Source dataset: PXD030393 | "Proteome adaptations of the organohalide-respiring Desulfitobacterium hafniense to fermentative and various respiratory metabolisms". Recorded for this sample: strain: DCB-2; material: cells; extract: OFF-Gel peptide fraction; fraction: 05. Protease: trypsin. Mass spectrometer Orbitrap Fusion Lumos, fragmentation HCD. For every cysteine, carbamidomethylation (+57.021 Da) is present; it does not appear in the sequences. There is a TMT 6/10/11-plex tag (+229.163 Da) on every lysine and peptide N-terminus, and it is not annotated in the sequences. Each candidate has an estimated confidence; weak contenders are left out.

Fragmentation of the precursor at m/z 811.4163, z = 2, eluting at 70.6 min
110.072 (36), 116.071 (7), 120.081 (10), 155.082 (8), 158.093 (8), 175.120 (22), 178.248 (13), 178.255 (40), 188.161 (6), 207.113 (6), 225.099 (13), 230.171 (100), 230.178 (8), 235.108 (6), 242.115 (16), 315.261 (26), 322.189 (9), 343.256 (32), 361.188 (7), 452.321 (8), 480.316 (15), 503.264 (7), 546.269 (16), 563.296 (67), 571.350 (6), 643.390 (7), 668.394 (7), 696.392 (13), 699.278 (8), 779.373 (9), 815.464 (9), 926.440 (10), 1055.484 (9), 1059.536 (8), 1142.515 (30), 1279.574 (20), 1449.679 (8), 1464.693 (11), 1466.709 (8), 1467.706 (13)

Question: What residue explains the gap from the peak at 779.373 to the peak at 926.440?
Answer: A gap of 147.067 fits phenylalanine (F), residue mass 147.068.

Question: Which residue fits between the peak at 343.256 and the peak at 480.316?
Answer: The difference is 137.060, which corresponds to histidine (H), residue mass 137.059.

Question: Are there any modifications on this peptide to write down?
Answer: None.

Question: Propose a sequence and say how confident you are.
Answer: IHSEFSEPGSFR
P(correct): 0.99

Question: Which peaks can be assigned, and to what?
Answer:
ion	m/z
H immonium	110.072
F immonium	120.081
internal PG	155.082
y1-NH3	158.093
y1	175.120
internal FS-CO	207.113
internal HS	225.099
intact tag	230.171
internal FS	235.108
internal PGS	242.115
a1	315.261
y2	322.189
b1	343.256
a2	452.321
b2	480.316
y5-NH3	546.269
y5	563.296
a4	668.394
b4	696.392
y7	779.373
y8	926.440
y9	1055.484
b7	1059.536
y10	1142.515
y11	1279.574

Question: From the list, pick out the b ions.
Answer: b1, b2, b4 and b7.